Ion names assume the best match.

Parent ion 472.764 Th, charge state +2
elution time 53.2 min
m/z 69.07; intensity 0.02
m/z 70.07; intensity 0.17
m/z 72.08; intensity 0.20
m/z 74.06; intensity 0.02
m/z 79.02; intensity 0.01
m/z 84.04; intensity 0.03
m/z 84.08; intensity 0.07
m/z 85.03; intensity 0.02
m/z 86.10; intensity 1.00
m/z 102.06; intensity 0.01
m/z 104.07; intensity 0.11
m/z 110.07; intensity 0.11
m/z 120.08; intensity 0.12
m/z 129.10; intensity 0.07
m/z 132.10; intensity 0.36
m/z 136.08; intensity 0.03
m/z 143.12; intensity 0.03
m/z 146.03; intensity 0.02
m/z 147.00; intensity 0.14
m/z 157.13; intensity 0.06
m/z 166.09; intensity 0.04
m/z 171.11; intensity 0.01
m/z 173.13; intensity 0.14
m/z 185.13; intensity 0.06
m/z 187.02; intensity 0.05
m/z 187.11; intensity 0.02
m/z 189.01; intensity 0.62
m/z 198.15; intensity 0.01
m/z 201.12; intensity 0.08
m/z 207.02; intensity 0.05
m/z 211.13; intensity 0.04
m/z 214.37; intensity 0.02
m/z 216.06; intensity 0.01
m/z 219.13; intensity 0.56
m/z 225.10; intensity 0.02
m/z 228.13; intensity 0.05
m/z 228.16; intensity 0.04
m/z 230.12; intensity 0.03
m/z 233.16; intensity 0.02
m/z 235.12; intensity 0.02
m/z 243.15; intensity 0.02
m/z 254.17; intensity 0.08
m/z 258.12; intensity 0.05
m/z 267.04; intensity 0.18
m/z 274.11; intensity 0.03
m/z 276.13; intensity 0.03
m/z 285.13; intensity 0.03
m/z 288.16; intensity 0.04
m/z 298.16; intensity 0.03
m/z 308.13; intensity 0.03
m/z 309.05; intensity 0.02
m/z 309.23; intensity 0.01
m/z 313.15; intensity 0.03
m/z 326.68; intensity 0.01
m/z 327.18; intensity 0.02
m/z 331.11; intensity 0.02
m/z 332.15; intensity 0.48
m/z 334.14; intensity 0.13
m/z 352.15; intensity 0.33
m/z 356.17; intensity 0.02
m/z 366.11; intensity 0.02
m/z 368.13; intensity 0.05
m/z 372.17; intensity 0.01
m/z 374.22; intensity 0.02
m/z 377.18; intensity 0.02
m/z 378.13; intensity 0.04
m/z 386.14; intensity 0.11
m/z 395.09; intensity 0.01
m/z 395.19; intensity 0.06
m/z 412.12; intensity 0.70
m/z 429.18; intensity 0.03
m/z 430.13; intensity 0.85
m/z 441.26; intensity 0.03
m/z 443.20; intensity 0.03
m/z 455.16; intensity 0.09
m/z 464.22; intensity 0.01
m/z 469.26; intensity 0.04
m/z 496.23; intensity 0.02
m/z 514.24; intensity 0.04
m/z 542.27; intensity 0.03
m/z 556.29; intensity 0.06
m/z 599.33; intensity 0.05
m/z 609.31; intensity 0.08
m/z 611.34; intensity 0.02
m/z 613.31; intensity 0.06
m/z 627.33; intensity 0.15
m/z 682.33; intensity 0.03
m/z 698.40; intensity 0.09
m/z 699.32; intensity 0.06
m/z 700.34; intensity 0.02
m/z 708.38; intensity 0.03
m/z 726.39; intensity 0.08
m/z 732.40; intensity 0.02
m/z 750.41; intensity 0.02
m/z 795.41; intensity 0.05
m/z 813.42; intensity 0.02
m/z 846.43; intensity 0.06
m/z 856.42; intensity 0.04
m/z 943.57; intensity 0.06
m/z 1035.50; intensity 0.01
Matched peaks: y1 +L 132.10; y2 +S 219.13; b2 +IA 185.13; b4 +FH 469.26; b5 +S 556.29; b6 +A 627.33; b7 +V 726.39; b8 +S 813.42; y2-18 201.12; y6-18^2 298.16; b6-18 609.31; b7-18 708.38; b8-18 795.41; a2 157.13; a4 441.26; a6 599.33; a7 698.40; int AFH 356.17; int FHS 372.17; int AFHS 443.20; imm V 72.08; imm L/I 86.10; imm H 110.07; imm F 120.08
Suggested sequence: IAFHSAVSL [99%]
PTMs: none; Chemical formula: C44H69N11O12; Explained intensity: 36%; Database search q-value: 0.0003; Protein's organism: Homo sapiens; Precursor neutral mass: 943.513 Da; Residues whose order the peaks leave open: I1-A2, F3-H4

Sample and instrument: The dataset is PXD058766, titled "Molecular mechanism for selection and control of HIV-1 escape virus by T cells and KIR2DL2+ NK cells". The study covers Homo sapiens and Human immunodeficiency virus 1. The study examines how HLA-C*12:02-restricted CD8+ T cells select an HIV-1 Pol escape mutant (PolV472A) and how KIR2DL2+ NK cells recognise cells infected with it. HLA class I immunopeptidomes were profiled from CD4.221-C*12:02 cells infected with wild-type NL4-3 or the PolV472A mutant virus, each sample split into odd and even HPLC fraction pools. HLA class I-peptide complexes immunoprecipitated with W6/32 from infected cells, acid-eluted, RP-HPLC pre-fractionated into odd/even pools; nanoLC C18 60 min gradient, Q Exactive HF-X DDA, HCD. Conditions of this sample: strain: CD4.221-C*12:02; material: B lymphoblastoid cells; treatment: HIV-1 NL4-3 PolV472A infection; genotype: virus Pol V472A mutant; time: 3 days post infection; extract: HLA class I peptides (W6/32 immunoprecipitation); fraction: even fraction pool. The experiment did not involve protease digestion of the sample.